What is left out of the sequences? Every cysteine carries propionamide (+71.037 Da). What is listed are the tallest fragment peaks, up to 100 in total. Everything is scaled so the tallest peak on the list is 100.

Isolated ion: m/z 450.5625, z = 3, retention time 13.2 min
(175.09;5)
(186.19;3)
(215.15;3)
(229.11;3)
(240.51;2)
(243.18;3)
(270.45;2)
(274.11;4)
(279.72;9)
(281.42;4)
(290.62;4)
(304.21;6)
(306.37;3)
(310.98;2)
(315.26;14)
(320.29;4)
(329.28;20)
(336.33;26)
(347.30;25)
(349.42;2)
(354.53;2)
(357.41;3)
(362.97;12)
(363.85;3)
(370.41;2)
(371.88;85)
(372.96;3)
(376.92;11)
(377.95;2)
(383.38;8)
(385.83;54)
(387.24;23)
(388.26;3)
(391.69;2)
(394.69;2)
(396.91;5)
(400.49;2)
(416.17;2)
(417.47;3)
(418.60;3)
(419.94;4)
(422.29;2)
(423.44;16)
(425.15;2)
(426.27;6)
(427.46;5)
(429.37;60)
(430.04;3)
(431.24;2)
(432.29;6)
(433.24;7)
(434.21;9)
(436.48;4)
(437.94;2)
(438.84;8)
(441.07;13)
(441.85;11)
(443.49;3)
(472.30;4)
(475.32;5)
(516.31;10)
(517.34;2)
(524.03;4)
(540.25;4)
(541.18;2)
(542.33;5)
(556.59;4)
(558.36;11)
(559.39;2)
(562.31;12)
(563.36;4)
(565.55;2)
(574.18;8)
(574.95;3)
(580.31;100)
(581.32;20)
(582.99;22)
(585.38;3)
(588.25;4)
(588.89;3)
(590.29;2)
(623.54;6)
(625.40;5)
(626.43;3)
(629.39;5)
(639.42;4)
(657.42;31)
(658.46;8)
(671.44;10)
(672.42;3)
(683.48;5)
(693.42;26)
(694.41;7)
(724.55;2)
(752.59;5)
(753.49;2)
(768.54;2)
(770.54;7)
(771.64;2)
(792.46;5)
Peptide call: GKKEDVIEM(ox)ER
Estimated probability: 99%
PTMs: oxidation on M9 | Mass error: +0.0 ppm | Intensity explained: 43% | Bonds covered: 6 of 10 | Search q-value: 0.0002
Peaks accounted for:
175.09,y1
304.21,y2
580.31,y4
693.42,y5
347.30,y5²⁺
792.46,y6
582.99,y9²⁺
186.19,b2
558.36,b5
279.72,b5²⁺
657.42,b6
329.28,b6²⁺
770.54,b7
385.83,b7²⁺
434.21,y3-NH3
562.31,y4-H2O
376.92,b7-H2O²⁺
559.39,b5 M+1
581.32,y4 M+1
658.46,b6 M+1
694.41,y5 M+1
771.64,b7 M+1

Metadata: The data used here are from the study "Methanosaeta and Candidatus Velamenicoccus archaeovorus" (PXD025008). The sample: run type: fraction series; organism: Methanosaeta and Candidatus Velamenicoccus archaeovorus (enrichment culture); material: cells; medium: methanogenic medium with limonene as carbon source; extract: 10 000 S pellet (10kS cells); fraction: gel slice 04. The peptides come from proteins digested with trypsin. Run on LTQ Orbitrap Velos, fragmented with CID. Fragments were measured at unit resolution, so match them within 0.5 m/z.